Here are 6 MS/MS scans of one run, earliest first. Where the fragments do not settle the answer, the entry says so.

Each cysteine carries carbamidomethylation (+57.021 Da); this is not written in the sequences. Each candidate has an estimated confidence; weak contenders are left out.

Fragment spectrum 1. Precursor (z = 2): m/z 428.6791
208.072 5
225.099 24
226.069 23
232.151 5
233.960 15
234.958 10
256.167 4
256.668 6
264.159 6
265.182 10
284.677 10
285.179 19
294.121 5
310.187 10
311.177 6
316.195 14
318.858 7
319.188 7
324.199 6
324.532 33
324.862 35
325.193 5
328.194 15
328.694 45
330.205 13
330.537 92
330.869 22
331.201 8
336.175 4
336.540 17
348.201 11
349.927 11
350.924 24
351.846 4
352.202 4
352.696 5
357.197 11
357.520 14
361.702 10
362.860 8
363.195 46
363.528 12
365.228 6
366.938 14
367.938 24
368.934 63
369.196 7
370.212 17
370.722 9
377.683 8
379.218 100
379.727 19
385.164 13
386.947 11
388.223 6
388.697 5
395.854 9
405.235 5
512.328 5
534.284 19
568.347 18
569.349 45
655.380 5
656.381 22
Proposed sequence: SHS[Phospho]AEGGK[Label:2H(4)], uncertain
Fragment ions:
m/z 225.099: b2
m/z 265.182: y3
m/z 294.121: b3-H3PO4
m/z 336.175: y7-H3PO4 2+
m/z 385.164: y7 2+
m/z 534.284: y6-H3PO4

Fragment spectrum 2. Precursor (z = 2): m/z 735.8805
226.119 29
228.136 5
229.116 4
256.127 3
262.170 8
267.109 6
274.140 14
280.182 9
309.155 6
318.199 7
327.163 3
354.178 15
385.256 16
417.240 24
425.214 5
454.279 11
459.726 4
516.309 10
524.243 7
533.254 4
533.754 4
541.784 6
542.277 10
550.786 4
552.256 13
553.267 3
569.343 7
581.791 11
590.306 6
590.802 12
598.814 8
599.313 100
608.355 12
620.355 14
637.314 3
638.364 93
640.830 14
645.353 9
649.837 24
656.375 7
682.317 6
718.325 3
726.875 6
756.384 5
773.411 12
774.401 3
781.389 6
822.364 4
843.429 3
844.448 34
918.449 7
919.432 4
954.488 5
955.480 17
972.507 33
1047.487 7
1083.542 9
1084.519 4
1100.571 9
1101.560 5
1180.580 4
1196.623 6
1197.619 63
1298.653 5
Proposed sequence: TATPQQAQEVHEK[Label:2H(4)], secure
Molecular formula: C61H95[2H]4N19O23 | Precursor error: +3.5 ppm | Backbone bonds with an ion: 10 of 12 | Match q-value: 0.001 | Protein match: Triosephosphate isomerase (TPI1, P60174) | Taxon: Homo sapiens
Fragment ions:
m/z 226.119: internal PQ
m/z 229.116: internal EV
m/z 256.127: b3-H2O
m/z 262.170: y2-H2O
m/z 267.109: internal HE
m/z 274.140: b3
m/z 280.182: y2
m/z 354.178: internal PQQ
m/z 417.240: y3
m/z 425.214: internal PQQA
m/z 516.309: y4
m/z 541.784: y9-H2O 2+
m/z 542.277: y9-NH3 2+
m/z 550.786: y9 2+
m/z 590.306: y10-H2O 2+
m/z 590.802: y10-NH3 2+
m/z 599.313: y10 2+
m/z 640.830: y11-H2O 2+
m/z 645.353: y5
m/z 649.837: y11 2+
m/z 682.317: internal PQQAQE
m/z 726.875: parent-H2O 2+
m/z 756.384: y6-NH3
m/z 773.411: y6
m/z 844.448: y7
m/z 954.488: y8-H2O
m/z 955.480: y8-NH3
m/z 972.507: y8
m/z 1083.542: y9-NH3
m/z 1100.571: y9
m/z 1197.619: y10

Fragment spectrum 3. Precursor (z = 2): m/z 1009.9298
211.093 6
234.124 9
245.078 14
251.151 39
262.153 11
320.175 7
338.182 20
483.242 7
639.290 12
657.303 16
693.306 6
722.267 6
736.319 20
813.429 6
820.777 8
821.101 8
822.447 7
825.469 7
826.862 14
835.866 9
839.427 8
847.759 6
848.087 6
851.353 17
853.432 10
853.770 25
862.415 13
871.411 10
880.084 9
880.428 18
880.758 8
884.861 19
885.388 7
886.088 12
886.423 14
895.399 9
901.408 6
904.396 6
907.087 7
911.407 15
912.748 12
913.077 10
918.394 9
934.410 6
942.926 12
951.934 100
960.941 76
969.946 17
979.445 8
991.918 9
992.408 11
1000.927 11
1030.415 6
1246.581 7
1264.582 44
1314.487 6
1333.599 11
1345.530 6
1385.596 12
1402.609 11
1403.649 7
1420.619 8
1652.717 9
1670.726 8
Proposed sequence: LHSYS[Phospho]SPSTKN[Deamidated]SSGGGESR, favoured
Fragment ions:
m/z 251.151: b2
m/z 262.153: y2
m/z 320.175: b3-H2O
m/z 338.182: b3
m/z 483.242: b4-H2O
m/z 657.303: b6-H3PO4
m/z 736.319: y8
m/z 835.866: y17-H3PO4 2+
m/z 851.353: y9
m/z 884.861: y17 2+
m/z 904.396: y18-H3PO4 2+
m/z 960.941: parent-H3PO4 2+
m/z 979.445: y10
m/z 1000.927: parent-H2O 2+
m/z 1246.581: y13-H2O
m/z 1264.582: y13
m/z 1333.599: y14-H2O
m/z 1420.619: y15-H3PO4
m/z 1670.726: y17-H3PO4

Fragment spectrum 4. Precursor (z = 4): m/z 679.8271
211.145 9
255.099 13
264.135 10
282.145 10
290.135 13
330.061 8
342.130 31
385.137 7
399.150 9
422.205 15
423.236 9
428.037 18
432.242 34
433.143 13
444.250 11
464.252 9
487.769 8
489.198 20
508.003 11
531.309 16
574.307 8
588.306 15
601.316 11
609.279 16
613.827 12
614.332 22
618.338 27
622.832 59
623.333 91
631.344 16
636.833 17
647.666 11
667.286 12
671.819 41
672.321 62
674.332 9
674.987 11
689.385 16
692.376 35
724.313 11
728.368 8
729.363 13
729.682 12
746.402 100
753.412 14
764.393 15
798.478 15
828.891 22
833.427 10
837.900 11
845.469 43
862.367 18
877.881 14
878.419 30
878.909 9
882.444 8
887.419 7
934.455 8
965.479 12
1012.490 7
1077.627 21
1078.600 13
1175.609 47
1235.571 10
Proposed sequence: S[Phospho]R[Label:13C(6)]S[Phospho]PLDK[Label:2H(4)]DTYPPSASVVGASVGGHR[Label:13C(6)], secure
Molecular formula: C96[13C]12H172[2H]4N34O43P2 | Precursor error: +1.2 ppm | Backbone bonds with an ion: 8 of 24 | Protein match: RNA-binding protein 15 (RBM15, Q96T37) | Taxon: Homo sapiens
Fragment ions:
m/z 264.135: internal PPS-H2O
m/z 282.145: internal PPS
m/z 399.150: b3-H3PO4
m/z 423.236: y9 2+
m/z 432.242: y4
m/z 464.252: y10-NH3 2+
m/z 531.309: y5
m/z 588.306: y18 3+
m/z 601.316: y6-NH3
m/z 609.279: b5-H3PO4
m/z 618.338: y6
m/z 667.286: b10 2+
m/z 689.385: y7
m/z 692.376: y15 2+
m/z 724.313: b6-H3PO4
m/z 729.363: y8-NH3
m/z 746.402: y8
m/z 837.900: b15-H3PO4 2+
m/z 845.469: y9
m/z 877.881: b15-H2O 2+
m/z 887.419: b16-H3PO4 2+
m/z 965.479: b18-H3PO4 2+
m/z 1235.571: b10-H3PO4

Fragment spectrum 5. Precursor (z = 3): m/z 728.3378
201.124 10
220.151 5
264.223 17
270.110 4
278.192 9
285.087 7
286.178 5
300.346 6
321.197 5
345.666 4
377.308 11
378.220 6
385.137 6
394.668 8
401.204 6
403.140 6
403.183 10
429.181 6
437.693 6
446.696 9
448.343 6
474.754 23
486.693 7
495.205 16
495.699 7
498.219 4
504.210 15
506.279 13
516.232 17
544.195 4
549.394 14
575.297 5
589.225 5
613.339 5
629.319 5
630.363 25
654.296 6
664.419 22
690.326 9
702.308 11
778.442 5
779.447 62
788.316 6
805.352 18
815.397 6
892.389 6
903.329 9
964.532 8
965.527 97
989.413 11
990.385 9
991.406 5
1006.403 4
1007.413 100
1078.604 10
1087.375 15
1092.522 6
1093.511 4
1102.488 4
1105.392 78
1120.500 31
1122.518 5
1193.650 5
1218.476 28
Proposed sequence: R[Label:13C(6)]GTGQS[Phospho]DDSDIWDDTALIK[Label:2H(4)], secure
Molecular formula: C81[13C]6H134[2H]4N25O38P | Precursor error: +4.2 ppm | Backbone bonds with an ion: 14 of 18 | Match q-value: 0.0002 | Protein match: Survival motor neuron protein (SMN1, Q16637) | Taxon: Homo sapiens
Fragment ions:
m/z 220.151: b2
m/z 264.223: y2
m/z 286.178: internal TAL
m/z 321.197: b3
m/z 345.666: b7-H3PO4 2+
m/z 377.308: y3
m/z 378.220: b4
m/z 401.204: internal DTAL
m/z 403.183: b8-H3PO4 2+
m/z 446.696: b9-H3PO4 2+
m/z 448.343: y4
m/z 474.754: y8-NH3 2+
m/z 504.210: b10-H3PO4 2+
m/z 506.279: b5
m/z 544.195: b10-H2O 2+
m/z 549.394: y5
m/z 575.297: b6-H3PO4
m/z 664.419: y6
m/z 690.326: b7-H3PO4
m/z 779.447: y7
m/z 805.352: b8-H3PO4
m/z 892.389: b9-H3PO4
m/z 903.329: b8
m/z 965.527: y8
m/z 1007.413: b10-H3PO4
m/z 1078.604: y9
m/z 1087.375: b10-H2O
m/z 1105.392: b10
m/z 1120.500: b11-H3PO4
m/z 1193.650: y10
m/z 1218.476: b11

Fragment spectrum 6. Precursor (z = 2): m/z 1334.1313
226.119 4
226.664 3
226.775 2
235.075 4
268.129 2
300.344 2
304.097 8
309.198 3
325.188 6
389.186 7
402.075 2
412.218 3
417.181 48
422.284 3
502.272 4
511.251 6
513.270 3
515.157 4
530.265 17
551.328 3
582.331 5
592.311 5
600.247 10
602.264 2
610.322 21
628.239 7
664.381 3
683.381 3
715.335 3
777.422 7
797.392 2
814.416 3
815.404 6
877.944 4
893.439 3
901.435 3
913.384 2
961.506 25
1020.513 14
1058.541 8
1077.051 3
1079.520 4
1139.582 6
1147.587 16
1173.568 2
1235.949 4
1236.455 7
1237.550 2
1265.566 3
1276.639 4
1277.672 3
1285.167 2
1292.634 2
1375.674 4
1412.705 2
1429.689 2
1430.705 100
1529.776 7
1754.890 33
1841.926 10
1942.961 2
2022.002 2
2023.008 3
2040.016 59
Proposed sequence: SM[Oxidation]S[Phospho]LIPTSPQVPGEWPSPEELGAR[Label:13C(6)], probable; alternatively S[Phospho]M[Oxidation]SLIPTSPQVPGEWPSPEELGAR[Label:13C(6)], outside chance
The peaks do not settle the modification site.
Molecular formula: C107[13C]6H178N29O41PS | Precursor error: +3.2 ppm | Backbone bonds with an ion: 16 of 23 | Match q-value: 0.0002 | Protein match: Protein Smaug homolog 2 (SAMD4B, Q5PRF9) | Taxon: Homo sapiens
Fragment ions under the best match:
m/z 226.119: internal PQ
m/z 235.075: b2
m/z 304.097: b3-H3PO4
m/z 309.198: y3
m/z 325.188: internal PQV
m/z 402.075: b3
m/z 412.218: internal SPQV
m/z 417.181: b4-H3PO4
m/z 422.284: y4
m/z 511.251: internal PTSPQ
m/z 515.157: b4
m/z 530.265: b5-H3PO4
m/z 551.328: y5
m/z 600.247: a5
m/z 610.322: internal PTSPQV
m/z 628.239: b5
m/z 777.422: y7
m/z 815.404: b8-H3PO4
m/z 877.944: y16 2+
m/z 913.384: b8
m/z 961.506: y9
m/z 1020.513: y19 2+
m/z 1077.051: y20 2+
m/z 1139.582: b11-H3PO4
m/z 1147.587: y10
m/z 1237.550: b11
m/z 1276.639: y11
m/z 1412.705: y13-H2O
m/z 1430.705: y13
m/z 1529.776: y14
m/z 1754.890: y16
m/z 1841.926: y17
m/z 1942.961: y18
m/z 2022.002: y19-H2O
m/z 2023.008: y19-NH3
m/z 2040.016: y19

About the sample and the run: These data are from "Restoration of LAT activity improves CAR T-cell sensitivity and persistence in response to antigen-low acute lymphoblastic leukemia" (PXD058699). The sample material stems from Homo sapiens. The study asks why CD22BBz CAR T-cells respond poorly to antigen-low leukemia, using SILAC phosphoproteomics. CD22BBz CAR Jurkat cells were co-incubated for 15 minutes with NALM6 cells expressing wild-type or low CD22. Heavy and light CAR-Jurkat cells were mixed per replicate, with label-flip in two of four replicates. The sample: strain: Jurkat (CD22BBz CAR clone) co-incubated with NALM6; material: cells; time: 15 min co-incubation; extract: phosphopeptides (TiO2 and Fe-NTA enrichment); fraction: high pH fraction 11. Protein digestion was performed with trypsin. Acquired on Q Exactive HF-X with HCD.